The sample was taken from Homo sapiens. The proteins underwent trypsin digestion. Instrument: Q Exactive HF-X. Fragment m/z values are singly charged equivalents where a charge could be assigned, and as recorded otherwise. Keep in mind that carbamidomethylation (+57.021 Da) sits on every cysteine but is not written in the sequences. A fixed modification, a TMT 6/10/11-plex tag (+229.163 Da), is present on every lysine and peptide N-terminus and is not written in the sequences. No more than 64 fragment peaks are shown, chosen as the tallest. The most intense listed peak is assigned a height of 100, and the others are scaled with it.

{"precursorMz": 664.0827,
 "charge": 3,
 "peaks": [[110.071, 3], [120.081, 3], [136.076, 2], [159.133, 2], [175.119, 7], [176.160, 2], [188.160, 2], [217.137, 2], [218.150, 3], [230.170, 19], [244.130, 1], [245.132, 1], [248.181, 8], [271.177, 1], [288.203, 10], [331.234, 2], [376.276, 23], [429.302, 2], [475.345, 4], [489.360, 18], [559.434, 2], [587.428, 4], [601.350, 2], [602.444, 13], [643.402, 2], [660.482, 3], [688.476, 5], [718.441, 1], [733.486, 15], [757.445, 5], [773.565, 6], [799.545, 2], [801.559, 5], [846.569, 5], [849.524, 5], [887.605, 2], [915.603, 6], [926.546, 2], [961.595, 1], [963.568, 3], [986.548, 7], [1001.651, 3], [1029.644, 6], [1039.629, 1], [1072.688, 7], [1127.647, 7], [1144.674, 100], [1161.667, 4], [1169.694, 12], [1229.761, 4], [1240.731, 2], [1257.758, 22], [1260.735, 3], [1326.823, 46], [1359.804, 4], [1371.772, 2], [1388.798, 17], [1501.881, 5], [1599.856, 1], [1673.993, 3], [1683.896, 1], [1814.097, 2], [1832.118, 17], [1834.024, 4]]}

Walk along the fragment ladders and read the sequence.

The 3+ precursor ion, m/z 664.0827, has neutral mass 1989.226 Da.

From a start of water plus a proton (19.018), the y ions read from the C-terminal end:
y1 376.276: +357.258 = K(+229.16)
y2 489.360: +113.084 = L/I
y3 602.444: +113.084 = L/I
y4 733.486: +131.042 = M
y5 846.569: +113.083 = L/I
y6 961.595: +115.026 = D
End of the y ladder to MH+: 1028.64 = unidentified residues

b ladder, starting at 1.007 for a proton, read from the N-terminus:
b1 587.428: +586.421 = K(+229.16) with the terminal +229.16
b2 688.476: +101.048 = T
b3 801.559: +113.083 = L/I
b4 915.603: +114.044 = N
b5 1029.644: +114.041 = N
b6 1144.674: +115.030 = D
b7 1257.758: +113.084 = L/I
b8 1388.798: +131.040 = M
b9 1501.881: +113.083 = L/I
From the end of the b ladder to the whole peptide (MH+, less water): 470.34 = a gap that could be K(+229.16) + L/I

Sequence matched: KTLNNDIMLIK (theoretical mass 1989.227 Da). Note that the steps do not separate L from I.

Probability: 99%
Identified fragments:
| m/z | ion |
|---|---|
| 1144.674 | b(6) |
| 376.276 | y(1) |
| 1257.758 | b(7) |
| 230.170 | tag ion |
| 489.360 | y(2) |
| 1388.798 | b(8) |
| 733.486 | y(4) |
| 602.444 | y(3) |
| 1127.647 | b(6)-NH3 |
| 915.603 | b(4) |
| 773.565 | a(3) |
| 1029.644 | b(5) |
| 846.569 | y(5) |
| 801.559 | b(3) |
| 1501.881 | b(9) |
| 688.476 | b(2) |
| 587.428 | b(1) |
| 1229.761 | a(7) |
| 660.482 | a(2) |
| 1001.651 | a(5) |
| 887.605 | a(4) |
| 217.137 | int(IM-CO) |
| 559.434 | a(1) |
| 1371.772 | b(8)-NH3 |
| 1240.731 | b(7)-NH3 |
| 245.132 | int(IM) |
| 961.595 | y(6) |